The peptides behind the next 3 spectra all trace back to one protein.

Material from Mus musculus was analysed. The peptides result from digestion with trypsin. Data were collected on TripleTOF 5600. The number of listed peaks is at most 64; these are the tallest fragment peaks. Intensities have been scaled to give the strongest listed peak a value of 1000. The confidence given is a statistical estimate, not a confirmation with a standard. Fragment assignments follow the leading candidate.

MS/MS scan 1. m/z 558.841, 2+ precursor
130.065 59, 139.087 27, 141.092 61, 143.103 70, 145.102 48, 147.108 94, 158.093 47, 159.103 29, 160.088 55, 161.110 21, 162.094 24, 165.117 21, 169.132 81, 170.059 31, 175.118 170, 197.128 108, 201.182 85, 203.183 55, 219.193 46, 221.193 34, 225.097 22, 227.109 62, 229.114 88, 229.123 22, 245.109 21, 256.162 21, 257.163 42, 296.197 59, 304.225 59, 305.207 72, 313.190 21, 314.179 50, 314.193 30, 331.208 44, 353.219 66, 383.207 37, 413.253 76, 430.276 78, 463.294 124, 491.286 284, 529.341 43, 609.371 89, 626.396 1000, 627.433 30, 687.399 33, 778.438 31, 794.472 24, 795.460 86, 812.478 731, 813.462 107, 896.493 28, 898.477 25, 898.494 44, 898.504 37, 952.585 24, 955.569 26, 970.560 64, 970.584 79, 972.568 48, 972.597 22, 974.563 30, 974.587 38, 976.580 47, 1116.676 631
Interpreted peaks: y1 = 175.118; y3 = 331.208; y4 = 430.276; y5 = 529.341; y6 = 626.396; b1 = 491.286; b3 = 687.399; y1-NH3 = 158.093; y2-NH3 = 257.163; y3-NH3 = 314.179; y4-NH3 = 413.253; y6-NH3 = 609.371; a1 = 463.294; p = 1116.676; PVV internal = 296.197; PVVG internal = 353.219
Putative peptide: (itraq8)-WPVVGVR [firm]

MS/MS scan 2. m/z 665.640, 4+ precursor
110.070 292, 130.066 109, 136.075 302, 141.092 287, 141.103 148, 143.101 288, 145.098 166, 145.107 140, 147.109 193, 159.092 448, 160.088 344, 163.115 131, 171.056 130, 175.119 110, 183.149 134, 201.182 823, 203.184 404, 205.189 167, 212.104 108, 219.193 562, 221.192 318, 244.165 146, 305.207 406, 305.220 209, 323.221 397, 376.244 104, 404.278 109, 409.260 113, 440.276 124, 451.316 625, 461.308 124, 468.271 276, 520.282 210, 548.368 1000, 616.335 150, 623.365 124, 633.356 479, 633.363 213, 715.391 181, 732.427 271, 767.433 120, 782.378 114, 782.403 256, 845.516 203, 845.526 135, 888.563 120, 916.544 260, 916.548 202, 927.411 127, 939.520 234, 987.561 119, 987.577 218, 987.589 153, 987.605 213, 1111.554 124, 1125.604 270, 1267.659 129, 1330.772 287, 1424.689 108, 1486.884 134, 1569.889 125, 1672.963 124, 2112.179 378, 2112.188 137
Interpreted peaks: y1 = 451.316; y2 = 548.368; y11 = 1486.884; y12 = 1672.963; b1 = 461.308; b3 = 633.363; b4 = 732.427; b5 = 845.516; b6 = 916.548; b7 = 987.589; b17 = 2112.188; b3-NH3 = 616.335; b12-NH3 = 1569.889; imm W = 159.092
Putative peptide: (itraq8)-RGDVLAAWSGIRPLVTDPK(itraq8) [firm]

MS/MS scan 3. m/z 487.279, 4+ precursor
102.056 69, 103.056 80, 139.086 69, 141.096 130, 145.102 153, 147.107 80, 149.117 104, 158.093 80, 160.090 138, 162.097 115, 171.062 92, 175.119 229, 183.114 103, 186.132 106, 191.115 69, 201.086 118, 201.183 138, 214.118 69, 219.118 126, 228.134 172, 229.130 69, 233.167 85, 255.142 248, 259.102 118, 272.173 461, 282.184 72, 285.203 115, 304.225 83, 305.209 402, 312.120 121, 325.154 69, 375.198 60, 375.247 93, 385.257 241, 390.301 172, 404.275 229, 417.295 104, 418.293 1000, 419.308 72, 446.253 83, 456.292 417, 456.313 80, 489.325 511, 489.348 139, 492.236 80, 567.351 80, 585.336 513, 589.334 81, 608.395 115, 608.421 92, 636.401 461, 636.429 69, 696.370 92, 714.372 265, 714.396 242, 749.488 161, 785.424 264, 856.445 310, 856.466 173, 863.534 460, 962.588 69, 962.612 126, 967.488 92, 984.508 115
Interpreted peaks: y1 = 175.119; y2 = 272.173; y3 = 385.257; y4 = 456.292; y5 = 585.336; y6 = 714.372; y7 = 785.424; y8 = 856.445; y9 = 984.508; b1 = 418.293; b2 = 489.325; b3 = 636.401; b4 = 749.488; b5 = 863.534; b6 = 962.588; y1-NH3 = 158.093; y2-NH3 = 255.142; y6-H2O = 696.370; y9-NH3 = 967.488; a1 = 390.301; AE internal = 201.086; NV internal = 214.118; LN internal = 228.134; imm E = 102.056
Putative peptide: (itraq8)-LAFLNVQAAEEALPR [firm]

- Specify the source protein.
  Glycerol-3-phosphate dehydrogenase, mitochondrial (Gpd2, Q64521).

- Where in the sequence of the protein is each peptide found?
  RGDVLAAWSGIRPLVTDPK (391-409), WPVVGVR (519-525), LAFLNVQAAEEALPR (558-572).

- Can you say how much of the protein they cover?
  41 of 727 residues; coverage 6%.